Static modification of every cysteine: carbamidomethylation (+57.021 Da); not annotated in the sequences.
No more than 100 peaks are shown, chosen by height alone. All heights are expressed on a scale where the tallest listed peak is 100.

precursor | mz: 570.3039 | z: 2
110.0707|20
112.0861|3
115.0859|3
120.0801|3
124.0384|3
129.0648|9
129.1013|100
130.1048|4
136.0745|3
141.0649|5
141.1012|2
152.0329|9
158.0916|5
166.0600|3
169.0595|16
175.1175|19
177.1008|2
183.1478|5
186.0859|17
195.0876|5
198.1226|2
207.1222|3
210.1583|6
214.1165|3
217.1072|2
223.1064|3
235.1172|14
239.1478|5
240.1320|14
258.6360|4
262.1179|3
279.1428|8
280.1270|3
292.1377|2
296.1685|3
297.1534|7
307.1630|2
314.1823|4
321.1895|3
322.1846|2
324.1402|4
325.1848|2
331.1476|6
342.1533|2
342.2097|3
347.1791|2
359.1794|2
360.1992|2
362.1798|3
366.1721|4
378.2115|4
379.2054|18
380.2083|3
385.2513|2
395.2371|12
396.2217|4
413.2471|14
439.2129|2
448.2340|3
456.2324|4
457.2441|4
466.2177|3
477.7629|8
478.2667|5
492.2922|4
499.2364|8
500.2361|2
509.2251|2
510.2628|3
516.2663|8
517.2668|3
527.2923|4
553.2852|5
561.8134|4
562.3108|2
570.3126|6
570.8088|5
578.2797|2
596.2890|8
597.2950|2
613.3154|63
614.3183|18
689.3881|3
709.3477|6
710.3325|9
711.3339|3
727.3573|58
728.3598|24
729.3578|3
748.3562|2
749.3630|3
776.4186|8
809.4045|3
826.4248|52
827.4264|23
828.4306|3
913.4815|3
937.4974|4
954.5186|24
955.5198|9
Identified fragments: 613.3154 (y5); 727.3573 (y6); 826.4248 (y7); 954.5186 (y8); 728.3598 (y6 13C); 827.4264 (y7 13C); 110.0707 (immonium H); 175.1175 (y1); 614.3183 (y5 13C); 379.2054 (y3); 186.0859 (b2); 169.0595 (b2-17); 235.1172 (PH internal); 413.2471 (b4); 395.2371 (b4-18); 955.5198 (y8 13C); 710.3325 (y6-17); 477.7629 (y8(2+)); 596.2890 (y5-17); 499.2364 (y4-17); 516.2663 (y4); 297.1534 (b3-17); 158.0916 (a2); 478.2667 (y8(2+) 13C); 195.0876 (HG internal); 314.1823 (b3); 527.2923 (b5); 396.2217 (b4-17); 937.4974 (y8-17); 711.3339 (y6-17 13C); 809.4045 (y7-17); 342.2097 (KVN internal); 729.3578 (y6 13C2); 112.0861 (immonium R-17); 214.1165 (VN internal); 517.2668 (y4 13C); 207.1222 (PH-28 internal); 296.1685 (b3-18); 828.4306 (y7 13C2); 510.2628 (b5-17); 362.1798 (y3-17); 120.0801 (immonium F); 380.2083 (y3 13C); 307.1630 (y5(2+)); 322.1846 (y2); 342.1533 (HGF internal); 597.2950 (y5-17 13C); 385.2513 (a4); 500.2361 (y4-17 13C); 292.1377 (PHG internal)
Matches:
1. GQKVNPHGFR (0.99)
Modifications: none | Elemental formula: C50H78N18O13 | Theoretical neutral mass: 1138.5996 Da | Explained intensity: 64% | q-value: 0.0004 | Species: Streptomyces coelicolor | Neutral mass: 1138.593 Da | Order not fixed by the main ion series: G1-Q2

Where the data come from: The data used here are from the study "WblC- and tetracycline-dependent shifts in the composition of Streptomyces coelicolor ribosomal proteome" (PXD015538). The origin of the sample is Streptomyces coelicolor A3(2). Experimental condition: strain: A3(2); material: 70S ribosome fraction; genotype: wblC deletion mutant; treatment: tetracycline; dose: 0.25 µg/ml; time: 2 h. Proteolysis was carried out with trypsin. The instrument in this experiment was Q Exactive; ions were fragmented by HCD.